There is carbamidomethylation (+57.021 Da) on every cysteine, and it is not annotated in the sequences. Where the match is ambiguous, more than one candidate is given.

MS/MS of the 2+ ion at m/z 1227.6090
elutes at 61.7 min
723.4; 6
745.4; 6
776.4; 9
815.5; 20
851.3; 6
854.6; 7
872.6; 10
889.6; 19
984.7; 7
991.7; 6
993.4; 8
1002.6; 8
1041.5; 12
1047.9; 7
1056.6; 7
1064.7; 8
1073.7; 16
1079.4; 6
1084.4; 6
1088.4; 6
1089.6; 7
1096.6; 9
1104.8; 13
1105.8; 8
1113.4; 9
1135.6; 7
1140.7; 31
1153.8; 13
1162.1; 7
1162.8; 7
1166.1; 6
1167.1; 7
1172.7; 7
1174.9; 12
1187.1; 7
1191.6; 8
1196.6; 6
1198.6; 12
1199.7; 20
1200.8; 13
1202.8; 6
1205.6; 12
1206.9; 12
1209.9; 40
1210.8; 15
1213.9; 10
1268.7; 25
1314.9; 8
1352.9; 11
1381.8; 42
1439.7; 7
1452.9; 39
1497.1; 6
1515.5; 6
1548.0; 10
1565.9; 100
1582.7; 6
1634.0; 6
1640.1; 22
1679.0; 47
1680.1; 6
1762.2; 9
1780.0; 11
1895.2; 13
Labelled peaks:
  776.4 y7
  889.6 y8
  1002.6 y9
  1073.7 y10
  1314.9 y12
  1640.1 y15
  815.5 b8
  1041.5 b10
  1140.7 b11
  1268.7 b12
  1381.8 b13
  1452.9 b14
  1565.9 b15
  1679.0 b16
  1780.0 b17
  1895.2 b18
  872.6 y8-NH3
  984.7 y9-H2O
  1548.0 b15-H2O
  1680.1 b16 13C
Candidates, best first: {"THESDTGSPEVQIAILTDSINNL": "99%"}
Mods: none | Molecular formula: C103H168N28O41 | Calculated mass: 2453.1922 Da | Precursor error: +4.6 ppm | Cleavages seen: 10 of 22 | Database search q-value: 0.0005 | Taxon: Bacillus subtilis | Peptide ends: one end was not made by the enzyme | Order taken from the database: T1-S8, P9-E10, S19-L23

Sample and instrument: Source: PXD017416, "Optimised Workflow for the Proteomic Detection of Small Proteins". The biological source of the sample is Bacillus subtilis subsp. subtilis str. 168. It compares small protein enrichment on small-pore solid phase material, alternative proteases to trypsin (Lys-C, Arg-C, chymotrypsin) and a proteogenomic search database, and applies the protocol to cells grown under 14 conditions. Recorded for this sample: strain: 168 trp+; material: cells (intracellular proteins); extract: Lys-C digest; method: LTQ Orbitrap Elite, CID. Digestion enzyme: trypsin. Fragmentation by CID. The fragment scans are low resolution (about ±0.5 m/z).